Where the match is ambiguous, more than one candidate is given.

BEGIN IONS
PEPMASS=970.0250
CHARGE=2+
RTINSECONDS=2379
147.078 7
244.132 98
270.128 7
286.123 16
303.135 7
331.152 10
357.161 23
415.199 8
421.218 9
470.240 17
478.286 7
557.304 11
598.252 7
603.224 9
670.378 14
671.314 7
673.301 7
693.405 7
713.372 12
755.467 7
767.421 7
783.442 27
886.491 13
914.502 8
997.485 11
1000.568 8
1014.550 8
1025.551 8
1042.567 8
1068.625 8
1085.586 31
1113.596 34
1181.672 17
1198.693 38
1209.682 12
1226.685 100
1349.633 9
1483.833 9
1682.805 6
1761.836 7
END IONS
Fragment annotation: 147.08 is y1, 244.13 is y2, 286.12 is PMG internal, 357.16 is PMGA internal, 557.30 is b10++, 670.38 is b6, 713.37 is y7, 914.50 is b8, 1025.55 is y10, 1042.57 is b9, 1113.60 is b10, 1198.69 is a11, 1226.69 is b11
Putative IDs:
1. RMATPLLMQALPMGALPQ [90%]
Modified residues: none; Calculated monoisotopic mass: 1938.0253 Da; Mass error: +5.2 ppm; Backbone bonds with an ion: 7 of 17; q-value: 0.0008; From protein: HLA class II histocompatibility antigen gamma chain (CD74, P04233); Location: 108-125; Taxon: Homo sapiens

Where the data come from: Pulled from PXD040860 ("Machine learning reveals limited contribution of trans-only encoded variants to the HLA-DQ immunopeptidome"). The sample was taken from Homo sapiens. HLA-DQ affinity purification with SPVL3 antibody from cell pellets, acid elution, offline C18 RP-HPLC fractionation at pH 2 (2-min fractions), with iRT peptides added; nanoLC C18 gradient, TripleTOF 5600, positive mode IDA with CID. Sample conditions: run type: fraction series; strain: IHW09093; material: HLA-homozygous B lymphoblastoid cells; medium: RPMI with 15% fetal bovine serum and sodium pyruvate; extract: HLA-DQ-bound peptides (SPVL3 antibody affinity eluate); fraction: RP-HPLC fraction 26. The spectra come from peptides that were not subjected to protease digestion. The instrument used was TripleTOF 5600.